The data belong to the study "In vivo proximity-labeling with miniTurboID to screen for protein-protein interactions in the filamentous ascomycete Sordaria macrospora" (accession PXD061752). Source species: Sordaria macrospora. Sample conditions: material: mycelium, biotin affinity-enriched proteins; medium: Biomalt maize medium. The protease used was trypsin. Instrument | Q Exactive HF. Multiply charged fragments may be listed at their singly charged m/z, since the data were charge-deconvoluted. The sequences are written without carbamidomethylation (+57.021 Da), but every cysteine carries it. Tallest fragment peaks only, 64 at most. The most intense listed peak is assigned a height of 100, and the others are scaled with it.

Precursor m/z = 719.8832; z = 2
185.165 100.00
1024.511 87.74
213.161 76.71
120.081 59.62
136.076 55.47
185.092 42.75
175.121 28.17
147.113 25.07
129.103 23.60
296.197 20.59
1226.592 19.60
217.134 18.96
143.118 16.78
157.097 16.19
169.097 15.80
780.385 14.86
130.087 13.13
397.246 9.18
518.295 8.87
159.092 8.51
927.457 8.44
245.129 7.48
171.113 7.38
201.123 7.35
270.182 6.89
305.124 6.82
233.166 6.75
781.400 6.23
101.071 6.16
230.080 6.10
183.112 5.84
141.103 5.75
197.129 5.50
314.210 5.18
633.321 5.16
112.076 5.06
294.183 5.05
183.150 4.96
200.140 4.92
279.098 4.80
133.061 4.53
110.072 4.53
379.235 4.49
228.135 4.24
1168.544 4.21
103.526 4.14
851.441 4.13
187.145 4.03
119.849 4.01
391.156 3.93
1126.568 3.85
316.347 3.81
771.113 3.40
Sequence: VLTTPFFDETIR (99%)
Modified residues: none; Molecular formula: C67H103N15O20; Theoretical neutral mass: 1437.7504 Da; Intensity explained: 56%; Bond coverage: 8 of 11; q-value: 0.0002; Source protein: Uncharacterized protein (SMACR_05371, A0A8S8ZJC0); Position in protein: 905-916
Matched peaks:
175.121 y1
518.295 y4
633.321 y5
780.385 y6
927.457 y7
1024.511 y8
1226.592 y10
213.161 b2
314.210 b3
296.197 b3-H2O
397.246 b4-H2O
185.165 a2
217.134 int(PF-CO)
245.129 int(PF)
120.081 imm(F)